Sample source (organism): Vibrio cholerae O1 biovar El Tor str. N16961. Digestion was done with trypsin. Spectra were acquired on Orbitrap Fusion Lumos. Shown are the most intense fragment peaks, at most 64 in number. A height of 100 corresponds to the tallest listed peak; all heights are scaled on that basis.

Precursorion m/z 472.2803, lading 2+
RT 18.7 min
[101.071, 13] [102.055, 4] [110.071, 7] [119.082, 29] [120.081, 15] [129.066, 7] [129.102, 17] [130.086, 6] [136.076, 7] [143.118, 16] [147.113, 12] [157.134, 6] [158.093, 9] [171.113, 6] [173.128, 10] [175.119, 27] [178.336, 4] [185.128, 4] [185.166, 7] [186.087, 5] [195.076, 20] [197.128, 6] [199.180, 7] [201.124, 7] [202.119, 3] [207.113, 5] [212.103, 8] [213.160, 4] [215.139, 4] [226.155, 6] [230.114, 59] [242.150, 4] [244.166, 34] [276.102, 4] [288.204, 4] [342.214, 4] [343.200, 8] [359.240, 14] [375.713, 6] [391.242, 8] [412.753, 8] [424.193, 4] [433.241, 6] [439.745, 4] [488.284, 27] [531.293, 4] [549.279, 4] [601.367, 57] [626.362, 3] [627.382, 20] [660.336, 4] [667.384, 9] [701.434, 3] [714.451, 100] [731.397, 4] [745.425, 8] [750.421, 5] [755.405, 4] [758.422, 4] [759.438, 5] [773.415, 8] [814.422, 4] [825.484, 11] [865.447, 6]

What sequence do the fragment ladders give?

The precursor's neutral mass is 942.546 Da, given m/z 472.2803 and charge 2+.

y ladder (C-terminus first), start = water + proton (19.018):
y1 175.119: +156.101 = R
y2 288.204: +113.085 = L/I
y3 359.240: +71.036 = A
y4 488.284: +129.044 = E
y5 601.367: +113.083 = L/I
y6 714.451: +113.084 = L/I
Step from the last y ion to MH+: 229.10 = a gap (could be Q + T, in either order)

The b-ion series, read from the N-terminus, with a start of 1.007 (one proton):
b2 230.114: +229.107 = a gap (could be Q + T, in either order)
b3 343.200: +113.086 = L/I

So far the sequence reads <gap 229.107>LLEALR, with masses in place of the unread parts. Mass does not tell L from I, so L stands for either.

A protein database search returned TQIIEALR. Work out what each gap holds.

229.107 = TQ (calculated 229.106)
Peptide mass: 942.550 Da (calculated).

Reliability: almost certain, 99%
Interpreted peaks: 101.071 imm. Q | 102.055 imm. E | 157.134 int(AL-CO) | 158.093 y1-NH3 | 175.119 y1 | 185.128 int(AL) | 202.119 a2 | 212.103 b2-H2O | 230.114 b2 | 242.150 int(QI) | 288.204 y2 | 342.214 y3-NH3 | 343.200 b3 | 359.240 y3 | 412.753 y7-H2O++ | 488.284 y4 | 601.367 y5 | 714.451 y6 | 825.484 y7-NH3